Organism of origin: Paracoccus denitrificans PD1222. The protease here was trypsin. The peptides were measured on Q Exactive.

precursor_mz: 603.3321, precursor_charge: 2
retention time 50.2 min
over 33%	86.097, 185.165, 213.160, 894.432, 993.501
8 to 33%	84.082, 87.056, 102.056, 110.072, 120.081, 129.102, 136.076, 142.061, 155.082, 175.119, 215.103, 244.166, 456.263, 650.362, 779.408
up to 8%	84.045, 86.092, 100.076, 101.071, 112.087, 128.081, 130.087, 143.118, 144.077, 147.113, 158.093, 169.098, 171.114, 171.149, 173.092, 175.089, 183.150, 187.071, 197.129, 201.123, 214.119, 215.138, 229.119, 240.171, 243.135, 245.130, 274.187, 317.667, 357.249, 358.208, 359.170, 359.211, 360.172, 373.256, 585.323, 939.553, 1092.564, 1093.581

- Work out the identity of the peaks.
  175.12 (y_1); 274.19 (y_2); 373.26 (y_3); 650.36 (y_5); 779.41 (y_6); 894.43 (y_7); 993.50 (y_8); 1092.56 (y_9); 213.16 (b_2); 158.09 (y_1-NH3); 185.17 (a_2); 215.10 (internal-VD); 84.05 (immonium E-H2O); 86.10 (immonium L/I); 87.06 (immonium N); 102.06 (immonium E); 112.09 (immonium R-NH3); 136.08 (immonium Y)

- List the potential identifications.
  IVVDENYVVR
Probability correct: 99%

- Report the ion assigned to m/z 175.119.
  The annotation at m/z 175.119 is y_1, which stands for the last residue (R), charge 1+.

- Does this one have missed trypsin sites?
  No.

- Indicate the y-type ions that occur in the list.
  y1, y2, y3, y5, y6, y7, y8 and y9.